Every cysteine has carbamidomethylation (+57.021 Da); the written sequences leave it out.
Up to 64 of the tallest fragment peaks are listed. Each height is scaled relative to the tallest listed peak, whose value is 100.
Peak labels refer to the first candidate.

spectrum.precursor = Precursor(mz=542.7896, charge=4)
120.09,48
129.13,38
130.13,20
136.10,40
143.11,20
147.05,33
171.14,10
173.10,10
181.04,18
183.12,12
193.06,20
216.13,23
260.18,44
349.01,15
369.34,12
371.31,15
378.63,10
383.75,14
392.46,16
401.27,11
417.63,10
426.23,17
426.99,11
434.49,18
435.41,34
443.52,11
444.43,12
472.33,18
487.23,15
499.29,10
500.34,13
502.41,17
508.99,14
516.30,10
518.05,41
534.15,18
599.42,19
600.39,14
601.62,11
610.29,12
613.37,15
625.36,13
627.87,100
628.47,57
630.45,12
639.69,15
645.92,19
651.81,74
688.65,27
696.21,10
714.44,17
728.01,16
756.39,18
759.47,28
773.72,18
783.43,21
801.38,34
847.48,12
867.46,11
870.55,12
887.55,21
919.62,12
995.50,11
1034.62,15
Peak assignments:
| m/z | ion |
|---|---|
| 147.05 | y1 |
| 260.18 | y2 |
| 502.41 | y4 |
| 630.45 | y5 |
| 759.47 | y6 |
| 887.55 | y7 |
| 444.43 | y7²⁺ |
| 1034.62 | y8 |
| 518.05 | y8²⁺ |
| 599.42 | y9²⁺ |
| 627.87 | y10²⁺ |
| 728.01 | y12²⁺ |
| 919.62 | y15²⁺ |
| 651.81 | y16³⁺ |
| 216.13 | b2 |
| 487.23 | b4 |
| 714.44 | b6 |
| 801.38 | b7 |
| 401.27 | b7²⁺ |
| 129.13 | y1-H2O |
| 613.37 | y5-NH3 or y15³⁺ |
| 120.09 | F immonium |
| 136.10 | Y immonium |
Candidate: SQDRINSLGYFQEKLEIK
Certainty: near certain
PTMs: none | Chemical formula: C96H154N26O31 | Monoisotopic mass: 2167.1273 Da | Explained intensity: 51% | Backbone bonds with an ion: 14 of 17 | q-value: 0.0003 | Protein: Outer membrane protein assembly factor BamA (bamA, A0ABU5LVK4) | Protein positions: 410-427 | Observed mass: 2167.129 Da

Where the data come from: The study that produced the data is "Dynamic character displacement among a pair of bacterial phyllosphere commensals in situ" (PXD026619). Organisms in this study: Rhizobium sp. Leaf68 and Sphingomonas sp. Leaf257. Cell pellets lysed in urea with sonication, reduced, alkylated, trypsin digested, C18 desalted; analysed by nanoUPLC on Orbitrap Fusion Tribrid, 3% ACN/0.1% FA resolubilization. The enzyme used for digestion was trypsin. Spectra were acquired by HCD fragmentation; the instrument was Orbitrap Fusion. Fragments were measured at unit resolution, so match them within 0.5 m/z.